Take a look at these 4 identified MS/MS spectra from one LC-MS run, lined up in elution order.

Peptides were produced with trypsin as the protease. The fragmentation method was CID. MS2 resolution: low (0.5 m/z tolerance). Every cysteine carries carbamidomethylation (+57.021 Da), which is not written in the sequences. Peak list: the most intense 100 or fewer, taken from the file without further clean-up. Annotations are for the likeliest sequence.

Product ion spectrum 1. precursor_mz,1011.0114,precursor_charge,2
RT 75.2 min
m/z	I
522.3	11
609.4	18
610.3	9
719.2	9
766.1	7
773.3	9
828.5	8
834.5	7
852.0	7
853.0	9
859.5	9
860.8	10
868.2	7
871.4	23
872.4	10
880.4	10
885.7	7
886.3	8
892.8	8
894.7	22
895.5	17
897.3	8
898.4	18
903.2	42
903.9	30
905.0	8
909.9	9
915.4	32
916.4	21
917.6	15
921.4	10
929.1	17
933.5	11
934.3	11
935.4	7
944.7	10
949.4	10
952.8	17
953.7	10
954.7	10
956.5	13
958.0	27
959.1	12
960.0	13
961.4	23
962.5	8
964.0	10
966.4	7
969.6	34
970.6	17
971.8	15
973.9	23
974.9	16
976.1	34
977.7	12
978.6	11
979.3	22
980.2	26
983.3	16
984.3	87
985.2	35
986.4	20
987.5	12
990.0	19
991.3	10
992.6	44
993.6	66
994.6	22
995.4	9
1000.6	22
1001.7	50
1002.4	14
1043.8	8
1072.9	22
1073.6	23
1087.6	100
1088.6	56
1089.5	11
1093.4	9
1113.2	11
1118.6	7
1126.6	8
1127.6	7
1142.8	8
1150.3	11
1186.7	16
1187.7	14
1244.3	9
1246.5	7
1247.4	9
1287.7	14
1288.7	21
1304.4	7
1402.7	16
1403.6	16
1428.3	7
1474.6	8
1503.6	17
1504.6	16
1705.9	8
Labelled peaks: [(522.3, "y4"), (609.4, "y5 +S"), (871.4, "y7 +YV"), (1000.6, "y8 +E"), (1087.6, "y9 +S"), (1186.7, "y10 +V"), (1287.7, "y11 +T"), (1402.7, "y12 +D"), (1503.6, "y13 +T"), (853.0, "y15(2+) +SN"), (903.2, "y16(2+) +T"), (960.0, "y17(2+) +I"), (834.5, "b8"), (933.5, "b9 +V"), (915.4, "b9-H2O"), (1001.7, "precursor-H2O(2+)"), (610.3, "y5 iso1"), (872.4, "y7 iso1"), (1088.6, "y9 iso1"), (1187.7, "y10 iso1"), (1403.6, "y12 iso1"), (1504.6, "y13 iso1")]
Sequence: TITSNTDTVSEYVSYLVK as its M+1 isotope 99%

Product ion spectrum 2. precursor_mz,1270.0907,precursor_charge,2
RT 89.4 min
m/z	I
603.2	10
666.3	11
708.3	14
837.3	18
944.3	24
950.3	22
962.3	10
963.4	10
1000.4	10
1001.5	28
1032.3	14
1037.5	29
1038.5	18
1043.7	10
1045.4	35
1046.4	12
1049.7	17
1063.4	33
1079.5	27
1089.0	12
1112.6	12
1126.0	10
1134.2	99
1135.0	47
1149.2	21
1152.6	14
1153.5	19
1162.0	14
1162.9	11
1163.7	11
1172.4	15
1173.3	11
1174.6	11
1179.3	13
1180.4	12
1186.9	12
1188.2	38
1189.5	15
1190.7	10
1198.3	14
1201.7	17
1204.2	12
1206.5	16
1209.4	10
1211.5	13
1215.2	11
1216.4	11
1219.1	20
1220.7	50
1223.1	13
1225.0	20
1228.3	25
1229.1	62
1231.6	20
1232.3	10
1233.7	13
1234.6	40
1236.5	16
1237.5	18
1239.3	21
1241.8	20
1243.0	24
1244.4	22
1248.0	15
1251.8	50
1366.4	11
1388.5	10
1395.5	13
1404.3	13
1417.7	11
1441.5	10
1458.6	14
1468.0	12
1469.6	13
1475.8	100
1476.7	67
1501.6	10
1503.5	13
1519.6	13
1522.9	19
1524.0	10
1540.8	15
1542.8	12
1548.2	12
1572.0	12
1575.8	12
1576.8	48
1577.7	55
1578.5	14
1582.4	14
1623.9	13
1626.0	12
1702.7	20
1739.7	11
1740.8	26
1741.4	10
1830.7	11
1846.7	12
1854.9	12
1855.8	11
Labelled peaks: [(708.3, "y7"), (837.3, "y8 +E"), (1037.5, "y10 +SL"), (1152.6, "y11 +D"), (1475.8, "y14 +PLL"), (1576.8, "y15 +T"), (1854.9, "y17 +DY"), (962.3, "b9"), (1063.4, "b10 +T"), (1501.6, "b14"), (1830.7, "b17 +SLE"), (666.3, "b7-H2O"), (944.3, "b9-H2O"), (1045.4, "b10-H2O"), (1038.5, "y10 iso1"), (1046.4, "b10-H2O iso1"), (1476.7, "y14 iso1"), (1577.7, "y15 iso1"), (1855.8, "y17 iso1")]
Sequence: SGAFGTYDYTPLLDSLEGNTGFGR as its M+1 isotope 90%

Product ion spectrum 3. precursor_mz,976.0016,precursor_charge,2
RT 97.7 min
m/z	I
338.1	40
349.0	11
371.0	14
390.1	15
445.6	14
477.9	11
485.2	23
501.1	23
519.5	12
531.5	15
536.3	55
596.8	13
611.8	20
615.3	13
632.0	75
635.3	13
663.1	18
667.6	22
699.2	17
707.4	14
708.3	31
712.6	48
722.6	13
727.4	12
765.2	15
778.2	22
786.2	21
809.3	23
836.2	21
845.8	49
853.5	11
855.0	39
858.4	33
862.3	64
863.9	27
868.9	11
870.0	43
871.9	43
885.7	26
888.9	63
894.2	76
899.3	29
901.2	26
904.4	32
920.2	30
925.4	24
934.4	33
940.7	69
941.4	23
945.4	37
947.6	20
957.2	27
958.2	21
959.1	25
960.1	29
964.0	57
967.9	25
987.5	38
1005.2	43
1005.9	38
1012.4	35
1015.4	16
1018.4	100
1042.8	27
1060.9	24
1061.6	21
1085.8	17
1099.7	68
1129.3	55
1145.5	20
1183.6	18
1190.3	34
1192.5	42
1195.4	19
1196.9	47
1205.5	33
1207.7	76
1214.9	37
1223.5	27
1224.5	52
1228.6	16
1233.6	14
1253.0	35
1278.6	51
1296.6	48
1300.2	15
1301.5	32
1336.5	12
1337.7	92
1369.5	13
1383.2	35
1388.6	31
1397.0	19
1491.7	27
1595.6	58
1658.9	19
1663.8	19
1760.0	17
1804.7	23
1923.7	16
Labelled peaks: [(858.4, "y7"), (945.4, "y8 +S"), (1223.5, "y10 +YD"), (1336.5, "y11 +L"), (485.2, "b4"), (727.4, "b6 +EL"), (1205.5, "b10"), (615.3, "y5-NH3"), (338.1, "b3-H2O"), (987.5, "b8-H2O")]
Sequence: ELLEELYDSIINEEIK as its M+1 isotope 90%

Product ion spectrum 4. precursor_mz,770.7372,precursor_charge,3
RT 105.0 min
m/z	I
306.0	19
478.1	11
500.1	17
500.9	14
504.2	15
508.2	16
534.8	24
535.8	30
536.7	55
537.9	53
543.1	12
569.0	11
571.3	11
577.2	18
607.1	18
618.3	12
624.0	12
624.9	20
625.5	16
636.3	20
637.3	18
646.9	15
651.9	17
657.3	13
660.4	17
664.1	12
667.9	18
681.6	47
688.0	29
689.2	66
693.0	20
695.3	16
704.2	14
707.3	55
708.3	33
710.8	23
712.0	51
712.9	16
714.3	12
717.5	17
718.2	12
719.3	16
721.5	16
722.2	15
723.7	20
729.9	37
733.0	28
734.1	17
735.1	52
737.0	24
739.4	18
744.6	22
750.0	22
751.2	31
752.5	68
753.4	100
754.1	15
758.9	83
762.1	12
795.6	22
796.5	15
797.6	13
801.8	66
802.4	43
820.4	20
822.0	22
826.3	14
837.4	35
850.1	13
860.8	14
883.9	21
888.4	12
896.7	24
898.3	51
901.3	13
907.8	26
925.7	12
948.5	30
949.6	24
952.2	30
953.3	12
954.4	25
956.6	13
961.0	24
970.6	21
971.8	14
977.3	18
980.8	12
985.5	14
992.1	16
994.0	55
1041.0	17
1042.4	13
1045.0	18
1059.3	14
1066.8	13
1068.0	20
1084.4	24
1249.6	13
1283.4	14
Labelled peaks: [(306.0, "y2 +MR"), (508.2, "y4 +TT"), (636.3, "y5 +Q"), (707.3, "y6 +A"), (820.4, "y7 +L"), (948.5, "y8 +Q"), (478.1, "b5"), (624.9, "b12(2+)"), (681.6, "b13(2+) +I"), (801.8, "b15(2+) +QL"), (837.4, "b16(2+) +A"), (952.2, "b18(2+) +QT"), (1068.0, "b20(2+) +TM"), (708.3, "y6 iso1")]
Sequence: ASYGVENPIFAVIQLAQTTMR as its M+1 isotope 90%